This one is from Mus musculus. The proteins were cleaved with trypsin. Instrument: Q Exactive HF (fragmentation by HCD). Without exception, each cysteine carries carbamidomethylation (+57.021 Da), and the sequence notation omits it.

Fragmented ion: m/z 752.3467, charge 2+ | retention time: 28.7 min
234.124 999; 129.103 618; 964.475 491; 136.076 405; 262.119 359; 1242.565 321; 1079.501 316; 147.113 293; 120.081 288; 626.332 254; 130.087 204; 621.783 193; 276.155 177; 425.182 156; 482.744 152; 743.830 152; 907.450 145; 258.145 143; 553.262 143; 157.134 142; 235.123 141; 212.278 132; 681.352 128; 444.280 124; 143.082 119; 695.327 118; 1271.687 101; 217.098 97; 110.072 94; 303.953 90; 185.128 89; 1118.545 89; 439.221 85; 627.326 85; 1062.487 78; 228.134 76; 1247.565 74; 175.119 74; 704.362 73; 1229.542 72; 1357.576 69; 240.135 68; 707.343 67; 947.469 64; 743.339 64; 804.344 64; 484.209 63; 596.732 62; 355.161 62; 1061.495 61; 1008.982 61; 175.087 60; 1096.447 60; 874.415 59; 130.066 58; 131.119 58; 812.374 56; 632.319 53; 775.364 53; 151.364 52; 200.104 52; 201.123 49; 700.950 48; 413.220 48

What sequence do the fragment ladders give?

The precursor at m/z 752.3467 with charge 2+ has a neutral mass of 1502.679 Da.

The y ions, taken from the C-terminus, build up from water plus a proton (19.018):
y1 147.113: +128.095 = K
y2 276.155: +129.042 = E
y3 439.221: +163.066 = Y
y4 553.262: +114.041 = N
y5 681.352: +128.090 = K
y7 907.450: +226.098 = a gap that could be E + P
y8 964.475: +57.025 = G
y9 1079.501: +115.026 = D
y10 1242.565: +163.064 = Y
Spacing between the final y ion and MH+: 261.12 = a gap that could be F + N

Reading from the N-terminal end, the b series starts at a proton (1.007):
b2 262.119: +261.112 = a gap that could be F + N
b3 425.182: +163.063 = Y
b? 1357.576: +932.394 = an unread stretch
Taking water and the last b ion from MH+ leaves 128.10 = K

Reading, N- to C-terminus: <261.112>YDG<226.098>KNYEK (unresolved stretches are given as masses).

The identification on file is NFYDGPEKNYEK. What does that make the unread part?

NF weighs 261.111, for the gap of 261.112.
PE weighs 226.095, for the gap of 226.098.
The whole peptide comes to 1502.668 Da, against 1502.679 measured.

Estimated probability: 90%
Peak annotations:
- 234.124: a2
- 129.103: y1-H2O
- 964.475: y8
- 136.076: Y immonium
- 262.119: b2
- 1242.565: y10
- 1079.501: y9
- 147.113: y1
- 120.081: F immonium
- 130.087: y1-NH3
- 621.783: y10²⁺
- 276.155: y2
- 425.182: b3
- 482.744: y8²⁺
- 743.830: precursor-NH3²⁺
- 907.450: y7
- 258.145: y2-H2O
- 553.262: y4
- 681.352: y5
- 695.327: y11²⁺
- 439.221: y3
- 1062.487: y9-NH3
- 1357.576: b11
- 743.339: precursor-H2O²⁺
- 1061.495: y9-H2O